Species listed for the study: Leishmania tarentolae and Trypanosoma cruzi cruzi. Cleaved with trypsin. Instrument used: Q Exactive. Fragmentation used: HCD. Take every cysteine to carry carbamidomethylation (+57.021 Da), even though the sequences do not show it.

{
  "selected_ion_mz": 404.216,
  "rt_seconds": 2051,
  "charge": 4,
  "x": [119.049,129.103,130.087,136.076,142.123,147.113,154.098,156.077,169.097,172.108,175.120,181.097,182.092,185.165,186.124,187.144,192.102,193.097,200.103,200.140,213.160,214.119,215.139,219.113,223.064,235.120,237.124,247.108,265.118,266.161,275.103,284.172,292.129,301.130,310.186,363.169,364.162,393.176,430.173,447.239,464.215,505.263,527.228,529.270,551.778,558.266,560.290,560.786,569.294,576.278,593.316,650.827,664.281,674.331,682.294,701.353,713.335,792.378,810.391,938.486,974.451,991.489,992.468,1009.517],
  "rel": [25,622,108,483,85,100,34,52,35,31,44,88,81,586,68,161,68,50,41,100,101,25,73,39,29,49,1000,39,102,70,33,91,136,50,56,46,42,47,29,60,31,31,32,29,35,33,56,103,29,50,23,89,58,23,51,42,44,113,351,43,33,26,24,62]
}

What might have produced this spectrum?
1. VITYQAKPHEYHK - 99%

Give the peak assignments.
129.103: y1-H2O, 130.087: y1-NH3, 136.076: Y immonium, 147.113: y1, 172.108: int. QA-CO, 185.165: a2, 187.144: int. IT-CO, 200.103: int. QA, 200.140: int. AK, 213.160: b2, 215.139: int. IT, 235.120: int. PH, 237.124: int. TY-CO, 247.108: int. TY-H2O, 265.118: int. TY, 266.161: y2-H2O, 284.172: y2, 292.129: int. YQ, 301.130: int. YH, 363.169: int. YQA, 364.162: int. PHE, 393.176: int. TYQ, 430.173: int. HEY, 447.239: y3, 464.215: int. TYQA, 505.263: y8^2, 527.228: int. PHEY, 558.266: y4-H2O, 560.290: y9-H2O^2, 560.786: y9-NH3^2, 569.294: y9^2, 576.278: y4, 650.827: y10^2, 664.281: int. PHEYH, 701.353: y11^2, 713.335: y5, 792.378: y6-H2O, 810.391: y6, 938.486: y7, 1009.517: y8

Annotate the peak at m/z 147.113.
What appears at m/z 147.113 is y1, namely the last residue (K), charge 1+.

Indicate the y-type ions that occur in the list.
y1, y2, y3, y4, y5, y6, y7, y8, y9, y10 and y11.

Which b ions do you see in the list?
b2.

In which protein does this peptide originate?
tRNA pseudouridine synthase A-like protein (LtaPh_1909300, A0A640KFM5, Leishmania tarentolae), residues 551 to 563.